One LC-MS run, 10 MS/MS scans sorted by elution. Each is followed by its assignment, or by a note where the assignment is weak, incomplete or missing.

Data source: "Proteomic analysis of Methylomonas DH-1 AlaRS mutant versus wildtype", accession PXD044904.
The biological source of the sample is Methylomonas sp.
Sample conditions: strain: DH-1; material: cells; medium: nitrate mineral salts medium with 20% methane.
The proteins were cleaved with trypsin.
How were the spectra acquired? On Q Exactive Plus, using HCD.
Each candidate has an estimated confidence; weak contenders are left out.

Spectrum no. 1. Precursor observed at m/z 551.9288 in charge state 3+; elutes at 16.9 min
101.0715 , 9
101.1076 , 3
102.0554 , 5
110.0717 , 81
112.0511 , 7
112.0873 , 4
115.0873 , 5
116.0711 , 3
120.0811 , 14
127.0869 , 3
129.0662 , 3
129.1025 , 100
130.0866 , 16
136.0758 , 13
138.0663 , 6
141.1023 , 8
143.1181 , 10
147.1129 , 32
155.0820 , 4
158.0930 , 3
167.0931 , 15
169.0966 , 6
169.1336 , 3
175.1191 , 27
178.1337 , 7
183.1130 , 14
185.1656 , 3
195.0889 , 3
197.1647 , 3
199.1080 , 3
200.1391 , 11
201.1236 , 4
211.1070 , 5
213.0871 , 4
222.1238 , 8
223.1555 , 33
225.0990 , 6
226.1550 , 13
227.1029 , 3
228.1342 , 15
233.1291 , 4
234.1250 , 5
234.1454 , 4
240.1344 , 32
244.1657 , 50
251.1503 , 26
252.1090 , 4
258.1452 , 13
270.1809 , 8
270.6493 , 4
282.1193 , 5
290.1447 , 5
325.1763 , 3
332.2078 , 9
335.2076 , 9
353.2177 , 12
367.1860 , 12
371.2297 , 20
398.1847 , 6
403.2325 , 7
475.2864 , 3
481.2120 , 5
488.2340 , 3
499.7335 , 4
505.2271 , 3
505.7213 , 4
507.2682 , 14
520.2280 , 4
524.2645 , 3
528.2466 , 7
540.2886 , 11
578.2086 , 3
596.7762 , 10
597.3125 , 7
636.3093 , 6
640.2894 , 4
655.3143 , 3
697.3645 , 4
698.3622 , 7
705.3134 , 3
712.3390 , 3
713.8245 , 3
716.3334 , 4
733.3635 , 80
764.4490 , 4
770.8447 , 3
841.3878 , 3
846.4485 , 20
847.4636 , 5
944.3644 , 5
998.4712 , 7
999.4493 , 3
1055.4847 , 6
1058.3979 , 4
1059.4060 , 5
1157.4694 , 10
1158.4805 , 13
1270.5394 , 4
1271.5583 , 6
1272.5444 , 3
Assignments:
  175.1191 y1
  290.1447 y2
  403.2325 y3
  540.2886 y4
  270.6493 y4++
  712.3390 y5
  998.4712 y8
  499.7335 y8++
  1055.4847 y9
  528.2466 y9++
  596.7762 y10++
  640.2894 y11++
  713.8245 y12++
  770.8447 y13++
  228.1342 b2
  158.0930 y1-NH3
  705.3134 y12-NH3++
  211.1070 b2-NH3
  200.1391 a2
  282.1193 int(SHG)
  101.0715 imm. Q
  110.0717 imm. H
  112.0873 imm. R-NH3
  120.0811 imm. F
Potential peptides:
1. LNFSHGSAQD[Carbamidomethyl]HIDR | low, 40%
2. LNFSHGSAQDH[Carbamidomethyl]IDR | very low, 25%
Neutral mass: 1652.765 Da

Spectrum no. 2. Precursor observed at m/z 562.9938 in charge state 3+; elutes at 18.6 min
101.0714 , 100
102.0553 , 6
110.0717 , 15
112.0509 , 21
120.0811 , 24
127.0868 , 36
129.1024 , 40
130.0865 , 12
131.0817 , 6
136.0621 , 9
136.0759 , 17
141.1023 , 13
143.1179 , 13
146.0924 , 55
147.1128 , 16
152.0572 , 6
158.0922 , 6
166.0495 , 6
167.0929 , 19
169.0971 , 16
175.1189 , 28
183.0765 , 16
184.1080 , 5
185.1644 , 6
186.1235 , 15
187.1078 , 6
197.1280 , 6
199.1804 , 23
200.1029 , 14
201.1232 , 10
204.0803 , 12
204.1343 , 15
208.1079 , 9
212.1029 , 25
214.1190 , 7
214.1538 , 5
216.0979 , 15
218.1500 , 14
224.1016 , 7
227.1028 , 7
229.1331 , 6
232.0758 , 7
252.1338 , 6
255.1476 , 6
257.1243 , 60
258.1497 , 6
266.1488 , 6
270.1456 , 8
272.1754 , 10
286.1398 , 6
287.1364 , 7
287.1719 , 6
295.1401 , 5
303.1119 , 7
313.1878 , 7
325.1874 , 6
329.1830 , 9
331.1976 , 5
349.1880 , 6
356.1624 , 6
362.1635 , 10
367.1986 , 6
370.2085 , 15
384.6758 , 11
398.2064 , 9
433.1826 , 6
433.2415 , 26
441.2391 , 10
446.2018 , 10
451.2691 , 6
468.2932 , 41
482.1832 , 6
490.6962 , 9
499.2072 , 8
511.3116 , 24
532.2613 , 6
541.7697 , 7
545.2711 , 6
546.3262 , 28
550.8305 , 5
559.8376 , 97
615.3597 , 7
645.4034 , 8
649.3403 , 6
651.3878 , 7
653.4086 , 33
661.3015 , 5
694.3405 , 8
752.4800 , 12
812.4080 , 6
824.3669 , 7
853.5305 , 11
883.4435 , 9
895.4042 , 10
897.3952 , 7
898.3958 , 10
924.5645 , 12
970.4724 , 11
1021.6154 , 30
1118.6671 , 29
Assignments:
  175.1189 y1
  186.1235 y3++
  468.2932 y4
  653.4086 y6
  752.4800 y7
  853.5305 y8
  924.5645 y9
  1021.6154 y10
  511.3116 y10++
  1118.6671 y11
  559.8376 y11++
  257.1243 b2
  370.2085 b3
  158.0922 y1-NH3
  451.2691 y4-NH3
  550.8305 y11-H2O++
  615.3597 y12-NH3++
  101.0714 a1
  252.1338 int(PAT-H2O)
  266.1488 int(PPA)
  270.1456 int(PAT)
  313.1878 int(QIA)
  329.1830 int(ATVG)
  367.1986 int(PPAT)
Potential peptides:
1. [Carbamidomethyl]-AQIAQPPATVGKPPVR | moderate, 65%
Neutral mass: 1685.960 Da

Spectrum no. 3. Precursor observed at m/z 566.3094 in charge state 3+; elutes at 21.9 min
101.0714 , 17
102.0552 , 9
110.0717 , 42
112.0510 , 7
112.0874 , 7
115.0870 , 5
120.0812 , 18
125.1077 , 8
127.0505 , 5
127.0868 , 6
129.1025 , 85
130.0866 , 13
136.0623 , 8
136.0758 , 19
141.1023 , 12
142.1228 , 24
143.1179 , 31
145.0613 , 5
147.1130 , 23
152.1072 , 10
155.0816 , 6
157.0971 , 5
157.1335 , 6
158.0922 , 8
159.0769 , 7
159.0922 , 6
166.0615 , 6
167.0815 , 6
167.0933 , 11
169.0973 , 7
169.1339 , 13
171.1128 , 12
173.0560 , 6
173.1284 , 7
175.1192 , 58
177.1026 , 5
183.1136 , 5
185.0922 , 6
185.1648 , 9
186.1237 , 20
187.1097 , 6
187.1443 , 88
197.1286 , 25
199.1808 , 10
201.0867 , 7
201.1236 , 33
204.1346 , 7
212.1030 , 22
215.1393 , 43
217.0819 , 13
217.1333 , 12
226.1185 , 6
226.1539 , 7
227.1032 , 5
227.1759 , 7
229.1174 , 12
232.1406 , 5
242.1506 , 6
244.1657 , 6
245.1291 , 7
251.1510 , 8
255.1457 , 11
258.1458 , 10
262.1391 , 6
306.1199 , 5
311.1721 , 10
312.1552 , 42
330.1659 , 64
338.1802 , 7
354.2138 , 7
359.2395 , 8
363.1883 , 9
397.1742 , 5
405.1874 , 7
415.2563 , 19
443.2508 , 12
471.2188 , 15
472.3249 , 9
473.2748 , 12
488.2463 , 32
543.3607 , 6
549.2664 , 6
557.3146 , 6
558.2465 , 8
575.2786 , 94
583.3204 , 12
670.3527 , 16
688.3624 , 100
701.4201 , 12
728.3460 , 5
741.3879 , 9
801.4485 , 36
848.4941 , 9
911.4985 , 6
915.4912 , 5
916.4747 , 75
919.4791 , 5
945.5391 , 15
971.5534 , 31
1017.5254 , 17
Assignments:
  175.1192 y1
  359.2395 y3
  472.3249 y4
  543.3607 y5
  971.5534 y9
  173.0560 b2
  158.0922 y1-NH3
  145.0613 a2
  102.0552 imm. E
  112.0874 imm. R-NH3
Potential peptides:
1. DGNPNVKPETTALALR picked at isotope +1 | low, 60%
Neutral mass: 1695.906 Da (M+1 peak)

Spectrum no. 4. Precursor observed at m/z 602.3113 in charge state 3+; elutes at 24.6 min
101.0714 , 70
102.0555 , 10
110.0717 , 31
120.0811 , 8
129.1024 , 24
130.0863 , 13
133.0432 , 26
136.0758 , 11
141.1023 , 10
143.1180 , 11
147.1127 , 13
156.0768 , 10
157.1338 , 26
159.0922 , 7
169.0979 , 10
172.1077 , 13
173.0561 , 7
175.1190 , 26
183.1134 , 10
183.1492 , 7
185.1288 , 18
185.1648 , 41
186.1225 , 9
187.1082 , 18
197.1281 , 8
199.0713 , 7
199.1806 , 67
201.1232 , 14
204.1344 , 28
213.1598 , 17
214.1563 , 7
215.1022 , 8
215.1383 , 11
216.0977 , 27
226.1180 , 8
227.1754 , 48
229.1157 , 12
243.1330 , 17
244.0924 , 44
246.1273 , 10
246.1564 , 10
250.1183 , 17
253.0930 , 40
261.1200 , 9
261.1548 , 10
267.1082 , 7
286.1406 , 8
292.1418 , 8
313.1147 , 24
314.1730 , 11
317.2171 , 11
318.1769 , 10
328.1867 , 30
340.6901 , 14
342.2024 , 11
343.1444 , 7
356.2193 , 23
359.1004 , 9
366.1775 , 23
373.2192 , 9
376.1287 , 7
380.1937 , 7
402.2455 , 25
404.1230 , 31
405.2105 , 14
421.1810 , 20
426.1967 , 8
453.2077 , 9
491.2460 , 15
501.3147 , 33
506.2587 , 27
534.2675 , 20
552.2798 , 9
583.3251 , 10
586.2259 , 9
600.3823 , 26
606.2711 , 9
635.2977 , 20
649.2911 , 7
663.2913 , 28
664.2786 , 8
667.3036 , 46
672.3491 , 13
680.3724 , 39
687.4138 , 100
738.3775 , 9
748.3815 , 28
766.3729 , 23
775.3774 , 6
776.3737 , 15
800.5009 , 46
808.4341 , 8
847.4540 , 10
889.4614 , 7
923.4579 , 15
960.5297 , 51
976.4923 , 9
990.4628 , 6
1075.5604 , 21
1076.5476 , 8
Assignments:
  147.1127 y1
  583.3251 y5
  680.3724 y6
  340.6901 y6++
  808.4341 y8
  923.4579 y9
  253.0930 b2
  366.1775 b3
  453.2077 b4
  552.2798 b5
  667.3036 b6
  766.3729 b7
  129.1024 y1-H2O
  130.0863 y1-NH3
  534.2675 b5-H2O
  649.2911 b6-H2O
  738.3775 a7
  102.0555 imm. E
  110.0717 imm. H
Potential peptides:
1. DHLSVDVIDGAPGHELK picked at isotope +3 | very high, 99%
Modified residues: none; Neutral mass: 1803.912 Da (M+3 peak)

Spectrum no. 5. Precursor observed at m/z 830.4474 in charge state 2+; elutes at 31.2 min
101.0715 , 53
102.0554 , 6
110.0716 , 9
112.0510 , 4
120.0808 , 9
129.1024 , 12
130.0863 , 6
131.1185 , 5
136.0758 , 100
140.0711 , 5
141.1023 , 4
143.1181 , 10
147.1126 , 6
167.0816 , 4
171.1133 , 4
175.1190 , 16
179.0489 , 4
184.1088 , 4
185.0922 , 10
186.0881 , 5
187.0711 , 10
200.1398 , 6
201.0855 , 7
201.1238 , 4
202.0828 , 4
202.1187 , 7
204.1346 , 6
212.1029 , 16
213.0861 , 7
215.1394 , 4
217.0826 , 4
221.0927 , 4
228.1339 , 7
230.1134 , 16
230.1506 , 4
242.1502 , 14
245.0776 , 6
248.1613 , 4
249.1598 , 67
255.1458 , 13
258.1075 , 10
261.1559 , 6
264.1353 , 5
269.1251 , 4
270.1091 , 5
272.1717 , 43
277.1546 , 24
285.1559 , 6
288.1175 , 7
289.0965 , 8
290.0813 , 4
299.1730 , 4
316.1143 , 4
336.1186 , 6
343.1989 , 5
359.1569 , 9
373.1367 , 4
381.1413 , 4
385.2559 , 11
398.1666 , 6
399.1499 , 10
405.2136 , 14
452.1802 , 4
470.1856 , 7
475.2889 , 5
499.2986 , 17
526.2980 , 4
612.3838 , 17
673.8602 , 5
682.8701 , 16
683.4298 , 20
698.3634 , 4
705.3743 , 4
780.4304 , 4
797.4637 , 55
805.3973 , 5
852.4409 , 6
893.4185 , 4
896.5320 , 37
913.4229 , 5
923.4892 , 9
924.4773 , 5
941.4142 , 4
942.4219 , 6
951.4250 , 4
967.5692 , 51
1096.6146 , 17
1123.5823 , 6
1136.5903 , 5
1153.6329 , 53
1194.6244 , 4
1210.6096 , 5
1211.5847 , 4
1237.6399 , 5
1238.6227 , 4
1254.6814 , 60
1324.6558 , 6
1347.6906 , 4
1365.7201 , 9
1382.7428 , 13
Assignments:
  175.1190 y1
  272.1717 y2
  385.2559 y3
  499.2986 y4
  612.3838 y5
  797.4637 y7
  896.5320 y8
  967.5692 y9
  1096.6146 y10
  1153.6329 y11
  1254.6814 y12
  1382.7428 y13
  277.1546 b2
  405.2136 b3
  255.1458 y2-NH3
  780.4304 y7-NH3
  1365.7201 y13-NH3
  682.8701 y13-H2O++
  249.1598 a2
  143.1181 int(AV-CO)
  171.1133 int(AV)
  186.0881 int(NA)
  187.0711 int(GE)
  200.1398 int(LN-CO)
  201.0855 int(EA)
  202.1187 int(QT-CO)
  212.1029 int(QT-H2O)
  228.1339 int(LN)
  230.1134 int(QT)
  242.1502 int(LQ)
  258.1075 int(GEA)
  270.1091 int(TGE-H2O)
  285.1559 int(AVN)
  288.1175 int(TGE)
  299.1730 int(NAL)
  343.1989 int(LQT)
  359.1569 int(TGEA)
  101.0715 imm. Q
  102.0554 imm. E
  136.0758 imm. Y
Potential peptides:
1. YLQTGEAVNALNLPR picked at isotope +1 | very high, 99%
Modified residues: none; Neutral mass: 1658.880 Da (M+1 peak)

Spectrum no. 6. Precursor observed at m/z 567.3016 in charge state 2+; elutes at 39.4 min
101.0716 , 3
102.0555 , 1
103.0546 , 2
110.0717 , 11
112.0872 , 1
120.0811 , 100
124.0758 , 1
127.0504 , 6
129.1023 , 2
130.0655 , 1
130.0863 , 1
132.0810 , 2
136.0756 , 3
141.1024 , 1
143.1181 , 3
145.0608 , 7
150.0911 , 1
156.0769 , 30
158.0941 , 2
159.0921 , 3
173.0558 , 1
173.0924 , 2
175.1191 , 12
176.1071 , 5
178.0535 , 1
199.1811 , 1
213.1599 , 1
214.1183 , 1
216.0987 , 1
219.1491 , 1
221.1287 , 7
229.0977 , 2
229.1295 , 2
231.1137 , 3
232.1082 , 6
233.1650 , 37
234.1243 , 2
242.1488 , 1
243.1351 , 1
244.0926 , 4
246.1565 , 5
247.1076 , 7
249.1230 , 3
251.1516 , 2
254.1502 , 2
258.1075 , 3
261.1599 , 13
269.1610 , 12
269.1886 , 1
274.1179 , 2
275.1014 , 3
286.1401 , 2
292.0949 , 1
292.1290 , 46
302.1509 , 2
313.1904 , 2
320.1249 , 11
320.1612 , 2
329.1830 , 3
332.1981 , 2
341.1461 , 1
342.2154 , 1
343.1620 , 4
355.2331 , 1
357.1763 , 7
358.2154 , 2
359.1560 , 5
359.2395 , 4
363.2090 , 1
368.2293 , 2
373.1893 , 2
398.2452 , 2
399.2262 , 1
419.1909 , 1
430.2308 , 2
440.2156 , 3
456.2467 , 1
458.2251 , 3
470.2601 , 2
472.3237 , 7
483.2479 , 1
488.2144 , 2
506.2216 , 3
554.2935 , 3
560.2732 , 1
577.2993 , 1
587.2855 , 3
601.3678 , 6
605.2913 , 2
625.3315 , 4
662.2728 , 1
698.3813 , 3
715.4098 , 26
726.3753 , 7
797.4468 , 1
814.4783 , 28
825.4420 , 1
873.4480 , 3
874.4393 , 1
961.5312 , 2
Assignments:
  175.1191 y1
  246.1565 y2
  359.2395 y3
  472.3237 y4
  601.3678 y5
  715.4098 y6
  814.4783 y7
  173.0558 b1
  320.1249 b2
  419.1909 b3
  662.2728 b5
  158.0941 y1-NH3
  229.1295 y2-NH3
  342.2154 y3-NH3
  698.3813 y6-NH3
  797.4468 y7-NH3
  399.2262 y7-NH3++
  145.0608 a1
  292.1290 a2
  214.1183 int(VN)
  216.0987 int(NE-CO)
  243.1351 int(EL)
  244.0926 int(NE)
  343.1620 int(VNE)
  357.1763 int(NEL)
  456.2467 int(VNEL)
  470.2601 int(NELI)
  102.0555 imm. E
  112.0872 imm. R-NH3
  120.0811 imm. F
Potential peptides:
1. [Carbamidomethyl]-DFVNELIAR | high, 85%
Modified residues: carbamidomethylation on the N-terminus; Mass error: +0.9 ppm; Neutral mass: 1132.589 Da

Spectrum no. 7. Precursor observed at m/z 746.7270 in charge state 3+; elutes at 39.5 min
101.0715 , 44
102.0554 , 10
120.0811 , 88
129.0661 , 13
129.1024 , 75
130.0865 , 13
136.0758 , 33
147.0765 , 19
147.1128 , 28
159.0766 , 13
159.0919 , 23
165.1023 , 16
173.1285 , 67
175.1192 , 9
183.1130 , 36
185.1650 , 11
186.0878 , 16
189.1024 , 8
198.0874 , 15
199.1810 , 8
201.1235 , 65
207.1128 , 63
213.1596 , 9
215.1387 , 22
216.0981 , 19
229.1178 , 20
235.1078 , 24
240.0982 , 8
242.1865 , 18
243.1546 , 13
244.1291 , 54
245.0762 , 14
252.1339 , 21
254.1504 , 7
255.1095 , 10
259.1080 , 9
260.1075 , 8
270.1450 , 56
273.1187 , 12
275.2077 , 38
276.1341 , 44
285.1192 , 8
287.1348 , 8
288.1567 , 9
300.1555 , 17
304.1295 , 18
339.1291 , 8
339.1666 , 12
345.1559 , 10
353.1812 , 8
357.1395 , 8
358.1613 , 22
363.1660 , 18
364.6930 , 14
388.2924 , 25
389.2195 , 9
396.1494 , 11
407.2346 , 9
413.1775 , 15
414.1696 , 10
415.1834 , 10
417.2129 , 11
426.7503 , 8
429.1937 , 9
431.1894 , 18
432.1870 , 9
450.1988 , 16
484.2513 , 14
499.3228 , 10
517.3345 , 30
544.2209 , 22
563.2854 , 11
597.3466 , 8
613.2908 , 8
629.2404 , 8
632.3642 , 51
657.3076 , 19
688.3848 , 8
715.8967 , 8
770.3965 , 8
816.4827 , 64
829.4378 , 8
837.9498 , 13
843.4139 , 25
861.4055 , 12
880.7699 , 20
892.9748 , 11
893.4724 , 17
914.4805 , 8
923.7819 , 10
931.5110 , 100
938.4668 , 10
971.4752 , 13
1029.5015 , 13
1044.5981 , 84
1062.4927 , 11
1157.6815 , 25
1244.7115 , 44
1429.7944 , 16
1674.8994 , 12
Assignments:
  147.1128 y1
  275.2077 y2
  388.2924 y3
  517.3345 y4
  632.3642 y5
  816.4827 y7
  931.5110 y8
  1044.5981 y9
  1157.6815 y10
  1244.7115 y11
  1429.7944 y13
  1674.8994 y16
  837.9498 y16++
  201.1235 b2
  288.1567 b3
  563.2854 b5
  129.1024 y1-H2O
  130.0865 y1-NH3
  499.3228 y4-H2O
  914.4805 y8-NH3
  829.4378 y16-NH3++
  892.9748 y17-H2O++
  893.4724 y17-NH3++
  183.1130 b2-H2O
  270.1450 b3-H2O
  417.2129 b4-H2O
  1062.4927 b11-H2O
  173.1285 a2
  159.0766 int(GT)
  186.0878 int(GQ)
  198.0874 int(QS-H2O)
  207.1128 int(SF-CO)
  216.0981 int(QS)
  229.1178 int(LD)
  235.1078 int(SF)
  242.1865 int(LK)
  245.0762 int(DE)
  255.1095 int(QSG-H2O)
  273.1187 int(QSG)
  276.1341 int(FQ)
  287.1348 int(TGQ)
  300.1555 int(LDA)
  345.1559 int(SFQ-H2O)
  358.1613 int(IDE)
  363.1660 int(SFQ)
  415.1834 int(DAID)
  450.1988 int(SSFQ)
  101.0715 imm. Q
  102.0554 imm. E
  120.0811 imm. F
Potential peptides:
1. ISSFQSGTGQSLLDAIDELKK picked at isotope +1 | very high, 99%
Modified residues: none; Neutral mass: 2237.159 Da (M+1 peak)

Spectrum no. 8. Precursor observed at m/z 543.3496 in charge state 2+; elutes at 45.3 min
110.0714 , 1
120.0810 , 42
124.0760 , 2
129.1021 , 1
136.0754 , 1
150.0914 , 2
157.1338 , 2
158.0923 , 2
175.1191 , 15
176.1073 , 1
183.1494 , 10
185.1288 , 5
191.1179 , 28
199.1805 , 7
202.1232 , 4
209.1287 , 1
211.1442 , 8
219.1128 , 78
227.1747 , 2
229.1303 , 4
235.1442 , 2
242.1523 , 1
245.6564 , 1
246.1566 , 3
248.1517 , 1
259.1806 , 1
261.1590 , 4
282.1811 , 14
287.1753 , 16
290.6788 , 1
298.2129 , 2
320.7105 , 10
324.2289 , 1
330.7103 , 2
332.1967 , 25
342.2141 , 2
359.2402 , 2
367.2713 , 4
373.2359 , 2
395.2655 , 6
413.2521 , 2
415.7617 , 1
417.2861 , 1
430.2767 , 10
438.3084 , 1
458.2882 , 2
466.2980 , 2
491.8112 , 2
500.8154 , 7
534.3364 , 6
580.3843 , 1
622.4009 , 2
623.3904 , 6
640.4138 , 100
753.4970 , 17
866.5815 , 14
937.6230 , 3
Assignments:
  175.1191 y1
  246.1566 y2
  359.2402 y3
  430.2767 y4
  640.4138 y6
  320.7105 y6++
  753.4970 y7
  866.5815 y8
  937.6230 y9
  219.1128 b2
  332.1967 b3
  158.0923 y1-NH3
  229.1303 y2-NH3
  342.2141 y3-NH3
  413.2521 y4-NH3
  623.3904 y6-NH3
  191.1179 a2
  534.3364 prec-NH3++
  157.1338 int(AL-CO)
  183.1494 int(LP-CO)
  185.1288 int(AL)
  199.1805 int(LL-CO)
  211.1442 int(LP)
  227.1747 int(LL)
  282.1811 int(PLA)
  298.2129 int(ALL)
  324.2289 int(LLP)
  395.2655 int(ALLP)
  120.0810 imm. F
Potential peptides:
1. FALLPLALAR picked at isotope +1 | very high, 99%
Modified residues: none; Neutral mass: 1084.685 Da (M+1 peak)

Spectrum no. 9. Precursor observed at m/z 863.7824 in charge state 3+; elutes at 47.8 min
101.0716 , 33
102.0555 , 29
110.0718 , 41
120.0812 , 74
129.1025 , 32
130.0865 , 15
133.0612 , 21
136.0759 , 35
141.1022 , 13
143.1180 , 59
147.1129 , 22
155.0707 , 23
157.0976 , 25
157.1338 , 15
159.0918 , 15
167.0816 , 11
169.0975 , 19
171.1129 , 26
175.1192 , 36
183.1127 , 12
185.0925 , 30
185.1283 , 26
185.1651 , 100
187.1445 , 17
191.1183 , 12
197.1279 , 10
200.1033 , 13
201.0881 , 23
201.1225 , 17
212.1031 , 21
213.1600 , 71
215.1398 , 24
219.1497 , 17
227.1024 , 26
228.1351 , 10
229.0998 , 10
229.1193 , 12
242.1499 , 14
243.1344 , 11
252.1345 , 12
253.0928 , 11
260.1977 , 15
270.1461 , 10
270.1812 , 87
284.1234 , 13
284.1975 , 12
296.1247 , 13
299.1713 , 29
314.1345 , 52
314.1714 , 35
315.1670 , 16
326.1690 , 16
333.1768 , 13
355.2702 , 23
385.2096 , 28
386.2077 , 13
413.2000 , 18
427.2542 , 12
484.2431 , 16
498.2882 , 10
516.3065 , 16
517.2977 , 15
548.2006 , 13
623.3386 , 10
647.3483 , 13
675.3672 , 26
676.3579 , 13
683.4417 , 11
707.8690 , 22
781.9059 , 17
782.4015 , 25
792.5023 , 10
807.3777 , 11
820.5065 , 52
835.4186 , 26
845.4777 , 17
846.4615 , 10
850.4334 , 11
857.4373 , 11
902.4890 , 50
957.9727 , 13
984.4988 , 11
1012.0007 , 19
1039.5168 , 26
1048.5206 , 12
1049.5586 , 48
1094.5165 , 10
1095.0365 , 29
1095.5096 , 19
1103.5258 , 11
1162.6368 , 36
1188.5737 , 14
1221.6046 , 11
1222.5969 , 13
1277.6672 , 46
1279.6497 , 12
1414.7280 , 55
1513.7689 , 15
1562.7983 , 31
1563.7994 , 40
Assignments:
  175.1192 y1
  1513.7689 y14
  957.9727 y18++
  1039.5168 y19++
  1103.5258 y20++
  1188.5737 y22++
  213.1600 b2
  270.1812 b3
  1094.5165 y20-H2O++
  1095.0365 y20-NH3++
  984.4988 b19-NH3++
  185.1651 a2
  857.4373 prec-H2O+++
  228.1351 int(GGL)
  284.1975 int(LGI)
  299.1713 int(GIQ)
  101.0716 imm. Q
  110.0718 imm. H
  120.0812 imm. F
  136.0759 imm. Y
Potential peptides:
1. VLGIQYSDAQIHDLFGGLGMQVAR picked at isotope +1 | low, 50%
Neutral mass: 2588.325 Da (M+1 peak)

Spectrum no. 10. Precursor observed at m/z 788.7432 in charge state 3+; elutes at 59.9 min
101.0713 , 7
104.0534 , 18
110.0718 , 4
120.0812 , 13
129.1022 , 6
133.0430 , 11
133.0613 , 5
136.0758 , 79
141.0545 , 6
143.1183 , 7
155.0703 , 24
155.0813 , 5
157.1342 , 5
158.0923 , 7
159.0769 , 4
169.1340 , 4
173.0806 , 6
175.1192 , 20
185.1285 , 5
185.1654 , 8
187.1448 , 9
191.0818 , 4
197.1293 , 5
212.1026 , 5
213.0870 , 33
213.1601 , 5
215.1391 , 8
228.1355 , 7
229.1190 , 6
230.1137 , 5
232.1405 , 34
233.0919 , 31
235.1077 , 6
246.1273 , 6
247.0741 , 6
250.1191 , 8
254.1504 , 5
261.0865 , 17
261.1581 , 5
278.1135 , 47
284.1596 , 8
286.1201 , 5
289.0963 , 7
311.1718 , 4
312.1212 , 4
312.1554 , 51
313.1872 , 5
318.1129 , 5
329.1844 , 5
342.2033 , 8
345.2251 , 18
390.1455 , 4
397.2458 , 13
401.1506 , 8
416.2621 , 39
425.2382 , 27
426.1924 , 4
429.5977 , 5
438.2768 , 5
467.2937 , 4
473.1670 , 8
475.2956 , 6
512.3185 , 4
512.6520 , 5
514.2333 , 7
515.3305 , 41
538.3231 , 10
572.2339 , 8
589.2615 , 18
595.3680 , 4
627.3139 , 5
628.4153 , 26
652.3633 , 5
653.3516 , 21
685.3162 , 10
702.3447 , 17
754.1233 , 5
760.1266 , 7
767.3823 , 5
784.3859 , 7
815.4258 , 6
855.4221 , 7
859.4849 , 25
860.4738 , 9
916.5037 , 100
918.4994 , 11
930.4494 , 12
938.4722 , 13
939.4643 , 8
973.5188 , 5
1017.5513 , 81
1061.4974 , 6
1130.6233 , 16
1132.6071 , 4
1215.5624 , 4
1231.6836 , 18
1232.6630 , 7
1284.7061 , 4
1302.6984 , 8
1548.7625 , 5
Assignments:
  175.1192 y1
  232.1405 y2
  345.2251 y3
  416.2621 y4
  515.3305 y5
  628.4153 y6
  859.4849 y8
  916.5037 y9
  1017.5513 y10
  1231.6836 y12
  278.1135 b2
  589.2615 b5
  702.3447 b6
  815.4258 b7
  930.4494 b8
  1061.4974 b9
  158.0923 y1-NH3
  1284.7061 y13-H2O
  261.0865 b2-NH3
  473.1670 b4-NH3
  572.2339 b5-NH3
  685.3162 b6-NH3
  1215.5624 b11-H2O
  250.1191 a2
  157.1342 int(AL-CO)
  159.0769 int(TG)
  185.1285 int(AL)
  185.1654 int(VI-CO)
  187.1448 int(TL-CO)
  197.1293 int(TL-H2O)
  212.1026 int(NP)
  213.0870 int(PD)
  213.1601 int(VI)
  215.1391 int(TL)
  229.1190 int(ID)
  230.1137 int(TGA)
  247.0741 int(DM)
  289.0963 int(GAC[Carbamidomethyl])
  312.1554 int(PDV)
  318.1129 int(DMA)
  342.2033 int(IID)
  390.1455 int(TGAC[Carbamidomethyl])
  425.2382 int(PDVI)
  538.3231 int(PDVII)
  653.3516 int(PDVIID)
  104.0534 imm. M
  133.0430 imm. C(cam)
  136.0758 imm. Y
Potential peptides:
1. YNPDVIIDMATLTGAC[Carbamidomethyl]IVALGR picked at isotope +1 | very high, 99%
Modified residues: carbamidomethylation on C16; Protein match: Probable cytosol aminopeptidase (pepA, A0A177N2R3); Neutral mass: 2363.208 Da (M+1 peak)